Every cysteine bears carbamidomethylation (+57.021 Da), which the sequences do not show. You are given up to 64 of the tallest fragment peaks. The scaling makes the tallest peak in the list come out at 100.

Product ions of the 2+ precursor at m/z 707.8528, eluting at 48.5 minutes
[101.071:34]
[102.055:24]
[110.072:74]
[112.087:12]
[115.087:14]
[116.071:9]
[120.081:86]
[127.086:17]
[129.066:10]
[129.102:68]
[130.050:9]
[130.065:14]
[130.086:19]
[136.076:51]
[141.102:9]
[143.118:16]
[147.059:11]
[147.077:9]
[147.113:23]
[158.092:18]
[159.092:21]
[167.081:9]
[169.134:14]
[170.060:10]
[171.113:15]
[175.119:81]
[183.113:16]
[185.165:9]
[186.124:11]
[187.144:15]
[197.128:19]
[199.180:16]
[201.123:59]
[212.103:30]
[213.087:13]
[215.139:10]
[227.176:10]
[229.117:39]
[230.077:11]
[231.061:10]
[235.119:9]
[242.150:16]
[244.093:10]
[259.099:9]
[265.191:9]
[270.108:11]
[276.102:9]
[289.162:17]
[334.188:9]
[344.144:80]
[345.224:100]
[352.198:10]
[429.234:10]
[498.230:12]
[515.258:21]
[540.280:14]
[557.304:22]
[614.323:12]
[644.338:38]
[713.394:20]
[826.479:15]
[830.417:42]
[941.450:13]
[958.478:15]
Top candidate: IDDLQWSPDGIR
Match probability: 50%
Other possibilities: IDDLQWSPDGLR - 50%
Mass alone cannot separate the I and L versions.
Interpreted peaks, taking the likeliest candidate:
[101.071:34] Q immonium
[102.055:24] n/a
[110.072:74] n/a
[112.087:12] R-NH3 immonium
[115.087:14] n/a
[116.071:9] n/a
[120.081:86] n/a
[127.086:17] n/a
[129.066:10] n/a
[129.102:68] n/a
[130.050:9] n/a
[130.065:14] n/a
[130.086:19] n/a
[136.076:51] n/a
[141.102:9] n/a
[143.118:16] n/a
[147.059:11] n/a
[147.077:9] n/a
[147.113:23] n/a
[158.092:18] y1-NH3
[159.092:21] W immonium
[167.081:9] n/a
[169.134:14] n/a
[170.060:10] n/a
[171.113:15] n/a
[175.119:81] y1
[183.113:16] n/a
[185.165:9] n/a
[186.124:11] n/a
[187.144:15] n/a
[197.128:19] n/a
[199.180:16] n/a
[201.123:59] a2
[212.103:30] n/a
[213.087:13] n/a
[215.139:10] n/a
[227.176:10] n/a
[229.117:39] b2
[230.077:11] n/a
[231.061:10] n/a
[235.119:9] n/a
[242.150:16] n/a
[244.093:10] n/a
[259.099:9] n/a
[265.191:9] n/a
[270.108:11] internal-PDG
[276.102:9] n/a
[289.162:17] n/a
[334.188:9] n/a
[344.144:80] b3
[345.224:100] y3
[352.198:10] n/a
[429.234:10] n/a
[498.230:12] n/a
[515.258:21] internal-LQWS
[540.280:14] y5-NH3
[557.304:22] y5
[614.323:12] n/a
[644.338:38] y6
[713.394:20] n/a
[826.479:15] n/a
[830.417:42] y7
[941.450:13] y8-NH3
[958.478:15] y8

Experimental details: Protein digestion was performed with trypsin. Fragmentation used: HCD.